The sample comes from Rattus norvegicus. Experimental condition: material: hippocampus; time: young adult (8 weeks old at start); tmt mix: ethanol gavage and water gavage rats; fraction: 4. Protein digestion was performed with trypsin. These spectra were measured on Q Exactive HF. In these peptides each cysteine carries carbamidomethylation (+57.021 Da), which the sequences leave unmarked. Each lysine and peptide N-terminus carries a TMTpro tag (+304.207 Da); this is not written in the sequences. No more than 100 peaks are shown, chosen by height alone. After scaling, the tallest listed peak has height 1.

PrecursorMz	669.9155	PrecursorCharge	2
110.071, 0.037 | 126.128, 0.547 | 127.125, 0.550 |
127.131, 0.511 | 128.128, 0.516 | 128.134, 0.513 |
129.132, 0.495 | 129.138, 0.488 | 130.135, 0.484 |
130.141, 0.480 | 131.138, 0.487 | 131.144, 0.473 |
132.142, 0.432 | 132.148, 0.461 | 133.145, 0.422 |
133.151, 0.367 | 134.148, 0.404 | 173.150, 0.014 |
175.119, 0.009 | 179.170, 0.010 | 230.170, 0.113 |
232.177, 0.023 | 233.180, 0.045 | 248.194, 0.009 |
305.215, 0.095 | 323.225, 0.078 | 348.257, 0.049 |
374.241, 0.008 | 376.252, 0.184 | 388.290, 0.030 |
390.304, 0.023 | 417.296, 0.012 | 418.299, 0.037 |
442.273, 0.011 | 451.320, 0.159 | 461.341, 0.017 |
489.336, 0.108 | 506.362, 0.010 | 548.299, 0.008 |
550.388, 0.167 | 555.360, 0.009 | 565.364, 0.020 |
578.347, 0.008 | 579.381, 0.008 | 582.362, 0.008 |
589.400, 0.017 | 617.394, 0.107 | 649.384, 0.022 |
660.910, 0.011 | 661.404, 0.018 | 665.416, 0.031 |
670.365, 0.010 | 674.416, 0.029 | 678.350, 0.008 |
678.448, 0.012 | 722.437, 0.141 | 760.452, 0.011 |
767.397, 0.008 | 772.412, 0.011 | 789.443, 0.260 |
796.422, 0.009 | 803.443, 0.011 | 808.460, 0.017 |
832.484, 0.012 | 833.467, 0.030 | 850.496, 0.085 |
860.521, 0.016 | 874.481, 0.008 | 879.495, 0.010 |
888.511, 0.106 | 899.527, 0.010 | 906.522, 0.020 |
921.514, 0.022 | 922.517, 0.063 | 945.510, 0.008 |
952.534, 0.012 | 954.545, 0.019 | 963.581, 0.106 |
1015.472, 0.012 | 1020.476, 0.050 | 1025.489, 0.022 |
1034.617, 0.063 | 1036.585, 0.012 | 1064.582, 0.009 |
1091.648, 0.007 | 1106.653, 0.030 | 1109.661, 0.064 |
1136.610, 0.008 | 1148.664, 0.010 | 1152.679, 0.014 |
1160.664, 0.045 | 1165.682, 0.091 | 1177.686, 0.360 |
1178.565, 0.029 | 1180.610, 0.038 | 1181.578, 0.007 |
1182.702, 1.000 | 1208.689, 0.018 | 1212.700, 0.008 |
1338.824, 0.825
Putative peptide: ALQGDVK
ID confidence: very strong
Calculated mass: 1337.8164 Da
Intensity explained: 79%
Bonds covered: 6 of 6
Protein match: Leucine-rich PPR motif-containing protein, mitochondrial (Lrpprc, Q5SGE0)
Residues: 1149-1155
Protein's organism: Rattus norvegicus
Specificity: one end was not made by the enzyme
Peak assignments: 126.128 = reporter ion | 127.125 = reporter ion | 127.131 = reporter ion | 128.128 = reporter ion | 128.134 = reporter ion | 129.132 = reporter ion | 129.138 = reporter ion | 130.135 = reporter ion | 130.141 = reporter ion | 131.138 = reporter ion | 131.144 = reporter ion | 132.142 = reporter ion | 132.148 = reporter ion | 133.145 = reporter ion | 133.151 = reporter ion | 134.148 = reporter ion | 305.215 = tag ion | 348.257 = a1 | 376.252 = b1 | 451.320 = y1 | 461.341 = a2 | 489.336 = b2 | 550.388 = y2 | 589.400 = a3 | 617.394 = b3 | 660.910 = p-H2O²⁺ | 661.404 = p-NH3²⁺ | 665.416 = y3 | 674.416 = b4 | 722.437 = y4 | 772.412 = b5-NH3 | 789.443 = b5 | 832.484 = y5-H2O | 833.467 = y5-NH3 | 850.496 = y5 | 860.521 = a6 | 888.511 = b6 | 963.581 = y6 | 1338.824 = p